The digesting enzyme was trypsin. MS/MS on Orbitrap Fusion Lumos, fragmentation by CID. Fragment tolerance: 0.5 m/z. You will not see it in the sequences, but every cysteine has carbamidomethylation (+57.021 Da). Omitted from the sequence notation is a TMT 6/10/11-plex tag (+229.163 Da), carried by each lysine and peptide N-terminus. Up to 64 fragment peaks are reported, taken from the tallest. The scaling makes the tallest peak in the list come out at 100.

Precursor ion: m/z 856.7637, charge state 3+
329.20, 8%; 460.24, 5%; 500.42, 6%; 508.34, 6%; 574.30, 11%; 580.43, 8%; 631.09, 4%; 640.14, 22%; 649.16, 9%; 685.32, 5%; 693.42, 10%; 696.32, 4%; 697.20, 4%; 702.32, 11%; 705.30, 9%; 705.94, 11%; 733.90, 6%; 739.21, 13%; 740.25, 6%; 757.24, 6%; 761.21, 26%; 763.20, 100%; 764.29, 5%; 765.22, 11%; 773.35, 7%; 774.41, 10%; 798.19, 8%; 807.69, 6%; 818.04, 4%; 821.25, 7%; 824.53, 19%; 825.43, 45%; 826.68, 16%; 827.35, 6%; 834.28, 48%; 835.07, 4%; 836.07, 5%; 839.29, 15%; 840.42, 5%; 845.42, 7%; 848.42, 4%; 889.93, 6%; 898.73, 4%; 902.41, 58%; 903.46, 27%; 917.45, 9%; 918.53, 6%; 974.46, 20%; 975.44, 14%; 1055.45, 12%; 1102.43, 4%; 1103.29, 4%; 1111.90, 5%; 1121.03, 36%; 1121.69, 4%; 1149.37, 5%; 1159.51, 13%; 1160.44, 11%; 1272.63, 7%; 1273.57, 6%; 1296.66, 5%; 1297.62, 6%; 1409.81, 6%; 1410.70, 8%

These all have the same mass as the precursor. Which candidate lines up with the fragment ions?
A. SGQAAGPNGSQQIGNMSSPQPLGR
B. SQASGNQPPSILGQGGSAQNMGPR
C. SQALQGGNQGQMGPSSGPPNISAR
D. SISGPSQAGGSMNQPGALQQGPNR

Result: B, SQASGNQPPSILGQGGSAQNMGPR. The counts of b and y ions that match are 2 for A, 17 for B, 3 for C and 4 for D.

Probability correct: 99%
Fragment assignments:
329.20 y3
460.24 y4
574.30 y5
580.43 y12^2
685.32 y6-NH3
693.42 y14^2
702.32 y6
705.30 b12^2
733.90 b13^2
773.35 y7
774.41 b6
798.19 b14^2
834.28 y17^2
902.41 b7
903.46 b7 M+1
917.45 y9
918.53 y9 M+1
974.46 y10
975.44 y10 M+1
1055.45 b20^2
1102.43 y11
1121.03 b21^2
1159.51 y12
1160.44 y12 M+1
1272.63 y13
1273.57 y13 M+1
1296.66 b11
1409.81 b12